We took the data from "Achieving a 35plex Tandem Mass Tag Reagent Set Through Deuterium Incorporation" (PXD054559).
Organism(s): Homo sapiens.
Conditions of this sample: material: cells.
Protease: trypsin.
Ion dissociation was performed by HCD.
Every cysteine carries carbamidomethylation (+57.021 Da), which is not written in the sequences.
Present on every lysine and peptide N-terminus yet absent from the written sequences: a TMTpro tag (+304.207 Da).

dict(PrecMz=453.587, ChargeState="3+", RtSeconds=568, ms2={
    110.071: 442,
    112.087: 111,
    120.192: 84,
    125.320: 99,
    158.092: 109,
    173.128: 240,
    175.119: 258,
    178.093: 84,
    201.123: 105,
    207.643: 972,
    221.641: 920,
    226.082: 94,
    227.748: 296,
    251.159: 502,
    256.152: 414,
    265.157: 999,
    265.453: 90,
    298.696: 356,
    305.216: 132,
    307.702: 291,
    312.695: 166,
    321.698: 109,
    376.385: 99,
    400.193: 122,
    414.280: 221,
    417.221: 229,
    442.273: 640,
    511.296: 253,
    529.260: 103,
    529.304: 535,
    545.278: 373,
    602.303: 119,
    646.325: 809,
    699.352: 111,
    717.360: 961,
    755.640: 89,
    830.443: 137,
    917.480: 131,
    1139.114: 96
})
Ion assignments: 175.119 -> y1, 417.221 -> y3, 545.278 -> y4, 646.325 -> y5, 717.360 -> y6, 830.443 -> y7, 917.480 -> y8, 442.273 -> b1, 221.641 -> b1^2+, 529.304 -> b2, 265.157 -> b2^2+, 321.698 -> b3^2+, 158.092 -> y1-NH3, 400.193 -> y3-NH3, 699.352 -> y6-H2O, 511.296 -> b2-H2O, 256.152 -> b2-H2O^2+, 312.695 -> b3-H2O^2+, 414.280 -> a1, 173.128 -> internal-SL-CO, 201.123 -> internal-SL, 110.071 -> imm. H, 112.087 -> imm. R-NH3, 305.216 -> cleaved tag
Peptide matches:
1. HSLATQNQR, firm, 99%
Mods: only the fixed ones
Monoisotopic mass: 1357.7387 Da
Explained intensity: 72%
Backbone bonds with an ion: 7 of 8
Source protein: Integrator complex subunit 14 (INTS14, Q96SY0)
Residues the ladder does not order: N7-Q8